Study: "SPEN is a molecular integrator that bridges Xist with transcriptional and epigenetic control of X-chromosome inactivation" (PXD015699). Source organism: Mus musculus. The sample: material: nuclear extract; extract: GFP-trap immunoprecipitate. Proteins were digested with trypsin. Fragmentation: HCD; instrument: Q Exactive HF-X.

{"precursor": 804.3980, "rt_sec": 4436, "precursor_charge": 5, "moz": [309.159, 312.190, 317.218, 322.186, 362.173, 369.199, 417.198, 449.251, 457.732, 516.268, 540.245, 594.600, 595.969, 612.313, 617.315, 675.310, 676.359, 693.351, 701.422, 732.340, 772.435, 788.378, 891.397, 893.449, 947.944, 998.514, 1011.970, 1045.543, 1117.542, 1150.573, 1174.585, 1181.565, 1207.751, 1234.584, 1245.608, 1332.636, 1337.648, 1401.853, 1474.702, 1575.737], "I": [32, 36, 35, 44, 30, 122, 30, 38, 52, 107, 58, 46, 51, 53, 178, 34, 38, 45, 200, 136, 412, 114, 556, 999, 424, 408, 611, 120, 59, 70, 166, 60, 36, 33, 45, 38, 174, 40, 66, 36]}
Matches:
1. VDFADTEHRYQQQYLQPLPLTHYELVTDTFGHR	99%
Modifications: none
Molecular formula: C182H265N49O55
Error: +2.3 ppm
Matched intensity: 79%
Protein's organism: Mus musculus
Precursor neutral mass: 4016.954 Da
Residues the ladder does not order: V1-F3, A4-Q13, P17-L18, P19-L20, L25-V26, G31-R33
Identified fragments:
- 309.159: y5(2+)
- 312.190: PLT internal
- 362.173: b3
- 369.199: y3
- 417.198: y7(2+)
- 449.251: PLTH internal
- 516.268: y4
- 540.245: b13(3+)
- 594.600: b14(3+)
- 595.969: y15(3+)
- 612.313: PLTHY internal
- 617.315: y5
- 732.340: y6
- 788.378: y13(2+)
- 891.397: b14(2+)
- 893.449: y15(2+)
- 947.944: b15(2+)
- 998.514: y17(2+)
- 1011.970: b16(2+)
- 1045.543: y9
- 1174.585: y10
- 1332.636: b22-17(2+)
- 1337.648: y11
- 1474.702: y12